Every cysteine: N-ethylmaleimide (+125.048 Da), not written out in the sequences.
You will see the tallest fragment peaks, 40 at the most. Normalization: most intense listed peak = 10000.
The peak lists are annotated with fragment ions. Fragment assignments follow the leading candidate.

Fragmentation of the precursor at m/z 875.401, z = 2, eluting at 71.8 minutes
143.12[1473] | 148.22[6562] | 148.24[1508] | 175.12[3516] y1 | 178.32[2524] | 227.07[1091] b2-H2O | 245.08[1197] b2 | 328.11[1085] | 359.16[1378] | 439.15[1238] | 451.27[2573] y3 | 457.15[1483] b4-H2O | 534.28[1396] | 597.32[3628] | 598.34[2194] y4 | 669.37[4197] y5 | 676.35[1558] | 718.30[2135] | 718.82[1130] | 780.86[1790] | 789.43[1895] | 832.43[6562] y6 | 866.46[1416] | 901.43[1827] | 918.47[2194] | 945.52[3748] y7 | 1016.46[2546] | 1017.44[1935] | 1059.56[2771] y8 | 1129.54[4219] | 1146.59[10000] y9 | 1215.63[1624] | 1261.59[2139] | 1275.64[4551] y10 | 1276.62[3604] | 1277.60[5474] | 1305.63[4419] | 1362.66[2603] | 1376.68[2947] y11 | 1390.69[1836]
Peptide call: EDETESNLYAFYIR
How sure: confident
Molecular formula: C78H112N18O28
Calculated monoisotopic mass: 1748.7893 Da
Intensity explained: 42%
Taxon: Rhodotorula toruloides
Neutral mass: 1748.787 Da

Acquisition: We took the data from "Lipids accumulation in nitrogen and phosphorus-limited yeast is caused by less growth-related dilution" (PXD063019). The study's record names Yarrowia lipolytica and Rhodotorula toruloides. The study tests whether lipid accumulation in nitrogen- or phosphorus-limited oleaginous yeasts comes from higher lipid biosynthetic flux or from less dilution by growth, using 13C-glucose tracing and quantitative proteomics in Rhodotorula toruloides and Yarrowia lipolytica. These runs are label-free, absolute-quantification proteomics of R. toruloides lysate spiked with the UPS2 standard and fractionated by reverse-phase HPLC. Sample conditions: strain: IFO0880; material: cells; method: label-free data-dependent acquisition, Orbitrap Fusion Lumos. Protease used: trypsin. MS2 fragmentation method: HCD.